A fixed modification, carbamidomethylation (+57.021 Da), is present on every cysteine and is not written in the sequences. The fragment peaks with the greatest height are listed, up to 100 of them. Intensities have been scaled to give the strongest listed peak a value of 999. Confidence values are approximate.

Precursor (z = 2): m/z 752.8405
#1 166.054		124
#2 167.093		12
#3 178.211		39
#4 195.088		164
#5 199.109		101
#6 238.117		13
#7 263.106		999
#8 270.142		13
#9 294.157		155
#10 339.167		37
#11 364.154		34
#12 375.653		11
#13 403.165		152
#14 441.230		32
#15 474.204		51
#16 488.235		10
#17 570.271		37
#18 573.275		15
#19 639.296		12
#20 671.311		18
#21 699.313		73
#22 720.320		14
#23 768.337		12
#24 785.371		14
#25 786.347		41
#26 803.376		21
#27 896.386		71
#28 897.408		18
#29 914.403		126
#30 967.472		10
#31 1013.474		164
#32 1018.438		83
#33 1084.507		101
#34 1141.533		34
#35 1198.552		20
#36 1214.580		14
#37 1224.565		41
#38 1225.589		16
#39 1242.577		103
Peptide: GHVFEESQVAGTPM(ox)
Match probability: 99%
Alternatives: none
Chemical formula: C64H97N17O23S
Calculated monoisotopic mass: 1503.6664 Da
Intensity explained: 88%
Bond coverage: 12 of 13
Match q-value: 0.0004
Measured neutral mass: 1503.666 Da
Specificity: one end was not made by the enzyme
Labelled peaks: 166.054 (y1+); 167.093 (a2+); 195.088 (b2+); 199.109 (y2-CH4SO+); 263.106 (y2+); 294.157 (b3+); 364.154 (y3+); 403.165 (y4-H2O+); 441.230 (b4+); 474.204 (y5-H2O+); 570.271 (b5+); 573.275 (y6-H2O+); 699.313 (b6+); 768.337 (b7-H2O+); 786.347 (b7+); 896.386 (b8-H2O+); 914.403 (b8+); 1013.474 (b9+); 1084.507 (b10+); 1141.533 (b11+); 1214.580 (a12+); 1224.565 (b12-H2O+); 1242.577 (b12+)

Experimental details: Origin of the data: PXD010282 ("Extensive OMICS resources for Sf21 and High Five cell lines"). Species in the dataset: Spodoptera frugiperda and Trichoplusia ni. Recorded for this sample: strain: High Five; material: cells; extract: tryptic peptides, high pH reversed-phase prefractionated; method: MaxQuant Andromeda peak list, HCD FTMS. Enzyme used for proteolysis: trypsin. Note that fragments of known charge are reported as if singly charged.